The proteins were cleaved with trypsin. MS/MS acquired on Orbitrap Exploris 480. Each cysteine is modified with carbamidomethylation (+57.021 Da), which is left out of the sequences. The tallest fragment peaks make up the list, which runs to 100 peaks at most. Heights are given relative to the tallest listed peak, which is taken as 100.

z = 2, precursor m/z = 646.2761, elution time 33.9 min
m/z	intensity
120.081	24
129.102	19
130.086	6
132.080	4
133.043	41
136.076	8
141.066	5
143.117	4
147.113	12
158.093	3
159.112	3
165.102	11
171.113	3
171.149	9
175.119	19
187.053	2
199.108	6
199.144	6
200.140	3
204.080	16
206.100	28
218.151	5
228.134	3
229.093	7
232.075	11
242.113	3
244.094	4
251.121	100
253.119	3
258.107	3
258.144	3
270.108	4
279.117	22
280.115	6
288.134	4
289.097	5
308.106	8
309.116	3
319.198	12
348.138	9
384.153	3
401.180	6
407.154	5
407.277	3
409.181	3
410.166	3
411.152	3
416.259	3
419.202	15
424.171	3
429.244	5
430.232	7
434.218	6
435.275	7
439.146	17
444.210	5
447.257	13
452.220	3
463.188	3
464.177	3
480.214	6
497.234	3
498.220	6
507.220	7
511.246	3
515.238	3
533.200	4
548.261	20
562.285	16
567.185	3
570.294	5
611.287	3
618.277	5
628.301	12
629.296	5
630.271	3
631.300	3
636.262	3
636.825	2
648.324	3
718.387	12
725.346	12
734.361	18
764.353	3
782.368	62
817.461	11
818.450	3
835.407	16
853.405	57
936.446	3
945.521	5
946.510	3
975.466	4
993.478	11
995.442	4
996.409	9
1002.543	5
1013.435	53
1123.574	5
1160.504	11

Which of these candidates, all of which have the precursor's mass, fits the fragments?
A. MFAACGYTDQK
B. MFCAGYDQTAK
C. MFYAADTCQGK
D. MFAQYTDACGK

B, MFCAGYDQTAK. Per candidate, the matched b and y ions number 5 for A, 13 for B, 5 for C and 5 for D.

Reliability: 99%
Interpreted peaks: imm(F) = 120.081; y(1)-H2O = 129.102; y(1)-NH3 = 130.086; imm(C(cam)) = 133.043; imm(Y) = 136.076; y(1) = 147.113; y(2)-H2O = 200.140; int. CA-CO = 204.080; y(2) = 218.151; int. CA = 232.075; int. DQ = 244.094; a(2) = 251.121; b(2) = 279.117; int. CAG = 289.097; int. FC = 308.106; y(3) = 319.198; int. YDQ = 407.154; a(3) = 411.152; y(4)-H2O = 429.244; y(4)-NH3 = 430.232; b(3) = 439.146; y(4) = 447.257; int. GYDQ = 464.177; y(9)-H2O^2 = 498.220; y(9)^2 = 507.220; y(5) = 562.285; y(6) = 725.346; y(7)-H2O = 764.353; y(7) = 782.368; y(8) = 853.405; y(9)-NH3 = 996.409; y(9) = 1013.435; y(10) = 1160.504